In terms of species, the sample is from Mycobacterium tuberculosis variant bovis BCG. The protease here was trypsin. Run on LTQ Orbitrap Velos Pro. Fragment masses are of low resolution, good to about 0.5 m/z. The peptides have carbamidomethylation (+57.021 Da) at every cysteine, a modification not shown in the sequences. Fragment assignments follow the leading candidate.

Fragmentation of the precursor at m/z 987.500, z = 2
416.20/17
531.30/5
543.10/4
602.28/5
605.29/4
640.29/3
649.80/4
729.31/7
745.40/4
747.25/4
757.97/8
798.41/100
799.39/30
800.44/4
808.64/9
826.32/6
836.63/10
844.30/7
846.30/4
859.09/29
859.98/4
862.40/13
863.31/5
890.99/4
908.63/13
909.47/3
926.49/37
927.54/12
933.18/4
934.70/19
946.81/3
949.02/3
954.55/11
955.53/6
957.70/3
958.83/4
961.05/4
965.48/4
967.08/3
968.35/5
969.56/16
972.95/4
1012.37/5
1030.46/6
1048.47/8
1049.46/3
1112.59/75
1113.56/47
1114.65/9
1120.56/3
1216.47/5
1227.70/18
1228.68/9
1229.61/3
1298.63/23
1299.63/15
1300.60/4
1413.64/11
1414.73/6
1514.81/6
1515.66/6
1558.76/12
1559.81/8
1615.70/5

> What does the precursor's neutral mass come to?
Computed: 1972.985 Da. Method: (m/z − 1.00728) × 2.

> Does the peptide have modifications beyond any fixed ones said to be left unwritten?
No, none to report.

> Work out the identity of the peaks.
{"416.20": "y4+", "531.30": "y5+", "543.10": "b6-H2O+", "602.28": "y6+", "605.29": "y11-H2O++", "649.80": "y12++", "729.31": "b8-H2O+", "747.25": "b8+", "757.97": "y14++", "798.41": "y8+", "799.39": "y8+ M+1", "808.64": "y15++", "844.30": "b9-H2O+", "859.09": "y16++", "862.40": "b9+", "863.31": "b9+ M+1", "908.63": "y17++", "926.49": "y9+", "927.54": "y9+ M+1", "1030.46": "b10-H2O+", "1048.47": "b10+", "1049.46": "b10+ M+1", "1112.59": "y10+", "1113.56": "y10+ M+1", "1227.70": "y11+", "1228.68": "y11+ M+1", "1298.63": "y12+", "1299.63": "y12+ M+1", "1413.64": "y13+", "1414.73": "y13+ M+1", "1514.81": "y14+", "1515.66": "y14+ M+1", "1558.76": "b15+", "1559.81": "b15+ M+1", "1615.70": "y15+"}

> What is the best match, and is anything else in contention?
SAVTTTDADWKPVADALGR
Probability: 0.99
Other candidates: none close

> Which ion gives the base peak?
m/z: 798.41 | Ion: y8+ | Description: the last 8 residues (PVADALGR), charge 1+

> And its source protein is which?
Lipoprotein LppY (lppY, A0A2I7WB86), residues 50 to 68 (not unique: other genes encoding it, 2).

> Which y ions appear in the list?
y4, y5, y6, y8, y9, y10, y11, y12, y13, y14, y15, y16 and y17.